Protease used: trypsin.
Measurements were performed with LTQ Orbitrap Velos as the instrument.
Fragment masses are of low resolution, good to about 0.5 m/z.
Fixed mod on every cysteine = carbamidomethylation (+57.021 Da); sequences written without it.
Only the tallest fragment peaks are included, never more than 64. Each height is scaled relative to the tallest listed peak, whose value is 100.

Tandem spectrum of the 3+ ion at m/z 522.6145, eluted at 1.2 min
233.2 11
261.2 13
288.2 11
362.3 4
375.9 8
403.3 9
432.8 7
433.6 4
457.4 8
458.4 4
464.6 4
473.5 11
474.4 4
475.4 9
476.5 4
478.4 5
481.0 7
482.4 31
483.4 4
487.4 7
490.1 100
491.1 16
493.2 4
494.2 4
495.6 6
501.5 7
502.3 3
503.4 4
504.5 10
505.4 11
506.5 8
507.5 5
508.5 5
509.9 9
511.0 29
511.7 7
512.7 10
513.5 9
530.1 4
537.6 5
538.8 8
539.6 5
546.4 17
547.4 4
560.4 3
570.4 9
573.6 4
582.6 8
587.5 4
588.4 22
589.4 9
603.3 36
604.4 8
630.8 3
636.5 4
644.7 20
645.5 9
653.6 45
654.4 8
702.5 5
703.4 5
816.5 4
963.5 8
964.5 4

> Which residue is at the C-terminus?
Arginine [R].

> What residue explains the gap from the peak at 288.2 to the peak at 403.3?
Gap of 115.1 observed, consistent with residue mass 115.0 for aspartate (D).

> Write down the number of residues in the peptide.
Its length is 13 residues.

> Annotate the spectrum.
233.2 is a2, 261.2 is b2, 288.2 is y2, 362.3 is b3, 375.9 is y6^2+, 403.3 is y3, 432.8 is y7^2+, 457.4 is b4-H2O, 473.5 is b8-H2O^2+, 475.4 is b4, 476.5 is b4 M+1, 482.4 is b8^2+, 490.1 is y8^2+, 538.8 is b9^2+, 546.4 is y9^2+, 560.4 is a5, 570.4 is b5-H2O, 588.4 is b5, 589.4 is b5 M+1, 603.3 is y5 or y10^2+, 653.6 is y11^2+, 702.5 is b6, 816.5 is b7, 963.5 is b8, 964.5 is b8 M+1

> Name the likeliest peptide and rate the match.
FITIINNM(+15.99)LSDIR, probability 0.99

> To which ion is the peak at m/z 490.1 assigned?
The identity of the m/z 490.1 peak is y8^2+: the last 8 residues (NNMLSDIR), charge 2+.